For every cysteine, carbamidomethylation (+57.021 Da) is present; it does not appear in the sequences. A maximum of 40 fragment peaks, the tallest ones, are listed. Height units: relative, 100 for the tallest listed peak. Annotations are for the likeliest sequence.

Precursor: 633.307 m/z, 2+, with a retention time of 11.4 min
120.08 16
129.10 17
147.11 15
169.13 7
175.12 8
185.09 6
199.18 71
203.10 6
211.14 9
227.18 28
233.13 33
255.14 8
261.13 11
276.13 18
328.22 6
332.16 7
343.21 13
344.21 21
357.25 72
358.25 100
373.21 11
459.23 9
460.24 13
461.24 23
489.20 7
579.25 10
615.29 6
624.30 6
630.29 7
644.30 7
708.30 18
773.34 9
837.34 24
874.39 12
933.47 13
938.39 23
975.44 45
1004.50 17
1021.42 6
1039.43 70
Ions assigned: 175.12: y1 | 199.18: a2 | 227.18: b2 | 328.22: b3 | 579.25: y4 | 624.30: parent-H2O++ | 644.30: y5-CH4SO | 708.30: y5 | 773.34: y6-CH4SO | 837.34: y6 | 874.39: y7-CH4SO | 938.39: y7 | 975.44: y8-CH4SO | 1021.42: y8-H2O | 1039.43: y8
Shortlist:
1. LITTEEEM(ox)QR (99%)
Formula: C51H88N14O21S
Intensity explained: 42%
Source protein: Uncharacterized protein F36G3.2 (F36G3.2, A0A2B4R8H9)
Organism: Stylophora pistillata

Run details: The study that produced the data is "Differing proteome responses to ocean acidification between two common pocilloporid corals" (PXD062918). Organism(s): Stylophora pistillata. Recorded for this sample: material: whole body tissue; treatment: seawater pCO2 ~480 ppm (control); time: 62 days; medium: seawater at 28 C; method: Q Exactive HF, label-free. Digestion: trypsin. Fragmentation = HCD.